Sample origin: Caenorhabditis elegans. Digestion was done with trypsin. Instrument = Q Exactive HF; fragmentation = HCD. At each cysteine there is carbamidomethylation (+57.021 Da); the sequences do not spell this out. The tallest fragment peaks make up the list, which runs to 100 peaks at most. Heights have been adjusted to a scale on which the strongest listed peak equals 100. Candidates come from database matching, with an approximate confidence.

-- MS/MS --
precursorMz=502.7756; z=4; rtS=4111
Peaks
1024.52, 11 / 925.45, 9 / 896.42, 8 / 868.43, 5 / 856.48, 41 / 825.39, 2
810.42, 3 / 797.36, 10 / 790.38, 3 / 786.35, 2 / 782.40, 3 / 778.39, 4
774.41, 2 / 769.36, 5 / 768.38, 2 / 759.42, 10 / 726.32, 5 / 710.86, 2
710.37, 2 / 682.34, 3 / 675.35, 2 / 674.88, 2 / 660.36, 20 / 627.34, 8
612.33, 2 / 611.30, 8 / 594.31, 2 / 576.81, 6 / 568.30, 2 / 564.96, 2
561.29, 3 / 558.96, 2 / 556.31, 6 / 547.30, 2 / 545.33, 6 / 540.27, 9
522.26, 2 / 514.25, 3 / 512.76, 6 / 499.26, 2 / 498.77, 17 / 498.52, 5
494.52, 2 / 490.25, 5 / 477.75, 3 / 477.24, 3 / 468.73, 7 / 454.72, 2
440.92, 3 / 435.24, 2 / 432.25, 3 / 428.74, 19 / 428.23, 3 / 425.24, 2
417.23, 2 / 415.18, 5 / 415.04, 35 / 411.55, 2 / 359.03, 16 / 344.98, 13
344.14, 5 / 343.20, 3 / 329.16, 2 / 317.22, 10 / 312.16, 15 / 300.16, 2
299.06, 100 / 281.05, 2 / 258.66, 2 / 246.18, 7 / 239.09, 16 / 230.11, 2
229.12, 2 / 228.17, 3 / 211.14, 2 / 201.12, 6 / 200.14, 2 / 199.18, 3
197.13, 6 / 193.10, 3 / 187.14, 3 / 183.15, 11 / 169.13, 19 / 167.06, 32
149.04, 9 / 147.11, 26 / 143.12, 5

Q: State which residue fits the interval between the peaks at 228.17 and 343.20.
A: The two peaks differ by 115.03; this matches aspartate (D), residue mass 115.03.

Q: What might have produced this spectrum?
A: KVDGRPGENAKPVDLDAVK
Match probability: 0.99

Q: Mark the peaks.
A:
- 147.11: y1
- 246.18: y2
- 317.22: y3
- 432.25: y4
- 545.33: y5
- 660.36: y6
- 759.42: y7
- 856.48: y8
- 428.74: y8 2+
- 594.31: y17 3+
- 627.34: y18 3+
- 228.17: b2
- 343.20: b3
- 477.24: b9 2+
- 1024.52: b10
- 512.76: b10 2+
- 576.81: b11 2+
- 417.23: b12 3+
- 674.88: b13 2+
- 211.14: b2-NH3
- 468.73: b9-NH3 2+
- 568.30: b11-NH3 2+
- 498.52: precursor-NH3 4+
- 300.16: internal LDA
- 312.16: internal PVD
- 329.16: internal DGR
- 344.14: internal DLD
- 415.18: internal DLDA
- 425.24: internal PVDL
- 428.23: internal VDGR
- 540.27: internal PVDLD
- 611.30: internal PVDLDA

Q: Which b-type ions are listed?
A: b2, b3, b9, b10, b11, b12 and b13.